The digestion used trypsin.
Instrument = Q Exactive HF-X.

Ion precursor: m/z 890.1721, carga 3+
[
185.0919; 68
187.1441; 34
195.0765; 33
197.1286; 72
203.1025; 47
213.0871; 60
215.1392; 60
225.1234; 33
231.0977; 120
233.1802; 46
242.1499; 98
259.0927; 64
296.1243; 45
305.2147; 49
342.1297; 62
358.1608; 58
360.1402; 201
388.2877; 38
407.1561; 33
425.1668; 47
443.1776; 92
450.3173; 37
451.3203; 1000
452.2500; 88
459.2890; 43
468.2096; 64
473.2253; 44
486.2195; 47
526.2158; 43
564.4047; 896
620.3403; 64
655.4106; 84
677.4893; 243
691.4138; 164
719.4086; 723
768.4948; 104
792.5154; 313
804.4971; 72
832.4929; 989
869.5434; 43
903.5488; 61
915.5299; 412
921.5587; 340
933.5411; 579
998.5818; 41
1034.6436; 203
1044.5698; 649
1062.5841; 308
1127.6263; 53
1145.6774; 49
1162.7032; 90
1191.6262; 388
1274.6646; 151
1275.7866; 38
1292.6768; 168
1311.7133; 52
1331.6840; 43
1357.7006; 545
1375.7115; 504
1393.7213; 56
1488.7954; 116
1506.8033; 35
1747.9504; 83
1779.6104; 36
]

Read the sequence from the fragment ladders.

With a charge of 3+, the precursor at m/z 890.1721 amounts to 2667.494 Da as a neutral molecule.

y ladder, read from the C-terminal end, beginning with water plus a proton (19.018):
y1 451.3203: +432.3025 = K(+304.21)
y2 564.4047: +113.0844 = L/I
y3 677.4893: +113.0846 = L/I
y4 792.5154: +115.0261 = D
y5 921.5587: +129.0433 = E
y6 1034.6436: +113.0849 = L/I
y7 1162.7032: +128.0596 = Q
y8 1275.7866: +113.0834 = L/I
Intact peptide (MH+) less the final y ion: 1392.72 = an unresolved gap

b series read N-terminus first; origin at a proton (1.007):
b1 452.2500: +451.2427 = M(+15.99) with the terminal +304.21
b3 620.3403: +168.0903 = possibly A + P
b4 719.4086: +99.0683 = V
b5 832.4929: +113.0843 = L/I
b6 933.5411: +101.0482 = T
b7 1062.5841: +129.0430 = E
b8 1191.6262: +129.0421 = E
b9 1292.6768: +101.0506 = T
b10 1393.7213: +101.0445 = T
b11 1506.8033: +113.0820 = L/I
b13 1747.9504: +241.1471 = possibly L/I + Q

Together the steps give (tmtpro)-M(ox)<168.0903>VLTEETTLQLEDLLK(tmtpro), with each open stretch written as its mass. Mass does not tell L from I, so L stands for either.

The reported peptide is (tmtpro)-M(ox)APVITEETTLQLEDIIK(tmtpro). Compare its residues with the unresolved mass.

Gap 168.0903 -> AP (168.090)
Whole peptide: calculated 2667.490 Da, measured 2667.494.

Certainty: 99%
Labelled peaks:
ion	m/z
internal TT-H2O	185.0919
internal IT-CO	187.1441
internal PV	197.1286
internal TT	203.1025
internal TE-H2O	213.0871
internal IT	215.1392
internal TE	231.0977
internal LQ	242.1499
internal EE	259.0927
intact tag	305.2147
internal TEE-H2O	342.1297
internal LED	358.1608
internal TEE	360.1402
y1+	451.3203
b1+	452.2500
b2-CH4SO+	459.2890
internal ITEE	473.2253
internal QLED	486.2195
y2+	564.4047
b3+	620.3403
b4-CH4SO+	655.4106
y3+	677.4893
a4+	691.4138
b4+	719.4086
b5-CH4SO+	768.4948
y4+	792.5154
a5+	804.4971
b5+	832.4929
b6-CH4SO+	869.5434
y5-H2O+	903.5488
b6-H2O+	915.5299
y5+	921.5587
b6+	933.5411
b7-CH4SO+	998.5818
y6+	1034.6436
b7-H2O+	1044.5698
b7+	1062.5841
b8-CH4SO+	1127.6263
y7-NH3+	1145.6774
y7+	1162.7032
b8+	1191.6262
b9-H2O+	1274.6646
y8+	1275.7866
b9+	1292.6768
b10-H2O+	1375.7115
b10+	1393.7213
b11-H2O+	1488.7954
b11+	1506.8033
b13+	1747.9504